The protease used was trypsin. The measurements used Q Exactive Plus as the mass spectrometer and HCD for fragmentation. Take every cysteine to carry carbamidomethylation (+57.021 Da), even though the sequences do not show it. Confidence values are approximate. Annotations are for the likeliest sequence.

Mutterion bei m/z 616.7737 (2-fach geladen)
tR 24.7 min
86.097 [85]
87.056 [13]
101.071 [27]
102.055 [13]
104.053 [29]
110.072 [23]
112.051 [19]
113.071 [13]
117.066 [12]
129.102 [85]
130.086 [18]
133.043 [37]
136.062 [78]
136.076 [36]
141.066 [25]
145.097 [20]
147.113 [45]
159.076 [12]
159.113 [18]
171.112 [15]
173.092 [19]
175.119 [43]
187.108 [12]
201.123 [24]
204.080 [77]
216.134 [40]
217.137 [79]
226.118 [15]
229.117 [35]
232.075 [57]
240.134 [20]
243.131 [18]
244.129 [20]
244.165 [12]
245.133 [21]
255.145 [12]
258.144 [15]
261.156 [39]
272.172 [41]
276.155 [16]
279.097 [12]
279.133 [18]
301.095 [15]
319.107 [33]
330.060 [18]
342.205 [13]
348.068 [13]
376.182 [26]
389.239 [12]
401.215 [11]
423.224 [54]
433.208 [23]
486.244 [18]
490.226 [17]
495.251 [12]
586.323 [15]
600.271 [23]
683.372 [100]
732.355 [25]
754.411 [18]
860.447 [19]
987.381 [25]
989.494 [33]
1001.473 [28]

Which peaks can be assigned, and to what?
147.113 (y1 +K), 376.182 (y3 +ND), 586.323 (y5 +PL), 683.372 (y6 +P), 754.411 (y7 +A), 1001.473 (y9 +SC), 232.075 (b2 +CA), 319.107 (b3 +S), 129.102 (y1-18), 130.086 (y1-17), 244.129 (y2-18), 301.095 (b3-18), 133.043 (a1), 204.080 (a2), 86.097 (imm(L/I)), 87.056 (imm(N))

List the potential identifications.
1. CASCAPPLNDK 98%